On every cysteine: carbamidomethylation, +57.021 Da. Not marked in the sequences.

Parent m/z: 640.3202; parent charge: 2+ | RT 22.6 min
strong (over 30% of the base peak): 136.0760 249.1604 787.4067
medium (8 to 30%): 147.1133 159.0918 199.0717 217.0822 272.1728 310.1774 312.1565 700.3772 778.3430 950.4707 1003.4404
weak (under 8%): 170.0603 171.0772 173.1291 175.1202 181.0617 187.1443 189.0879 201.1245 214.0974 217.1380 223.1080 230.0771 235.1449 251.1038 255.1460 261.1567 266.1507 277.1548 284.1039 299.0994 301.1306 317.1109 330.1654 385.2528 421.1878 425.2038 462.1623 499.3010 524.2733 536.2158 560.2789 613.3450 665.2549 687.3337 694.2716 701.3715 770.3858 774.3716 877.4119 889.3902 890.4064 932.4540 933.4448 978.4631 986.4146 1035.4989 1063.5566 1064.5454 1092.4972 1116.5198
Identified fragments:
175.1202	y1 +R
272.1728	y2 +P
385.2528	y3 +L
499.3010	y4 +N
613.3450	y5 +N
700.3772	y6 +S
787.4067	y7 +S
950.4707	y8 +Y
1063.5566	y9 +L
217.0822	b2 +ES
330.1654	b3 +L
255.1460	y2-NH3
770.3858	y7-NH3
932.4540	y8-H2O
933.4448	y8-NH3
199.0717	b2-H2O
312.1565	b3-H2O
189.0879	a2
173.1291	internal-SL-CO
201.1245	internal-SL
223.1080	internal-YS-CO
251.1038	internal-YS
136.0760	imm(Y)
Shortlist:
* ESLYSSNNLPR [secure, 99%]
Chemical formula: C54H86N16O20
Share of listed intensity explained: 49%
Bonds covered: 9 of 10
Order taken from the database: E1-S2
Another precursor seems to contribute: YINDSYVDYK, 2+, precursor 640.30. Ions: y1 147.1133, b2 277.1548, y2 310.1774, y3 425.2038, y4 524.2733, y5 687.3337, y6 774.3716, y8 1003.4404, y9 1116.5198

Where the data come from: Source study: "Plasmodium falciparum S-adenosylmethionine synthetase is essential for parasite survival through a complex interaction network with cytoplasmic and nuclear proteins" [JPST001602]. Sample conditions: organism: Plasmodium falciparum; strain: NF54; extract: streptavidin pull-down of biotinylated proteins; method: nanoLC-MS/MS Orbitrap Exploris 480 DDA positive mode. enzyme=trypsin. Precursor fragmentation: HCD.